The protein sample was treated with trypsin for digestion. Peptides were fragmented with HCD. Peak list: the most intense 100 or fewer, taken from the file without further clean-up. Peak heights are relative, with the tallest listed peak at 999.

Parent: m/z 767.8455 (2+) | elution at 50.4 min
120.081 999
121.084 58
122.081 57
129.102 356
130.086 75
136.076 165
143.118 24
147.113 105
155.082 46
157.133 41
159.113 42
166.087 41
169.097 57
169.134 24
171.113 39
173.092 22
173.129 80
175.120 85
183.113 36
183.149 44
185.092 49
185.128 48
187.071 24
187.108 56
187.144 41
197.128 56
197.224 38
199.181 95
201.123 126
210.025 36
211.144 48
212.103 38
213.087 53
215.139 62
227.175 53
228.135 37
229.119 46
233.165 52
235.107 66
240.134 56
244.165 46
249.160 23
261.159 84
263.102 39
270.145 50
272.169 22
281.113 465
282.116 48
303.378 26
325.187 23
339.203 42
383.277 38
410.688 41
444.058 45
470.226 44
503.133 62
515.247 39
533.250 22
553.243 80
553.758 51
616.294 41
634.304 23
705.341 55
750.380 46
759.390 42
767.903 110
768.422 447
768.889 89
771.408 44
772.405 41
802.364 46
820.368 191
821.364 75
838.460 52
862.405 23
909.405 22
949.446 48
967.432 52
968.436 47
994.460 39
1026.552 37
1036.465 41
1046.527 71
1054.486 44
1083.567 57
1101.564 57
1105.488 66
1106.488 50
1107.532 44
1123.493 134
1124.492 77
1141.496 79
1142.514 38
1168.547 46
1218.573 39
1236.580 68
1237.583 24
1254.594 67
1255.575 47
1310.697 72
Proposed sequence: SSKTETADFSSLFD
Estimated probability: 90%
Elemental formula: C66H99N15O27 | Calculated monoisotopic mass: 1533.6835 Da | Bonds covered: 8 of 13 | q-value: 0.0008 | Observed mass: 1533.676 Da
Fragment matches:
imm. F	120.081
y2	281.113
b8	820.368
b11-H2O	1123.493
b11	1141.496
b11-H2O 13C	1124.492
b8 13C	821.364
b12-H2O	1236.580
b12	1254.594
imm. F 13C	121.084
b7	705.341
b9	967.432
y2 13C	282.116
b9 13C	968.436
b8-H2O	802.364
b10	1054.486
b10-H2O	1036.465
b6-H2O	616.294
b8 2+	410.688
b5-H2O	515.247
y2-H2O	263.102
b12-H2O 13C	1237.583
b6	634.304
b5	533.250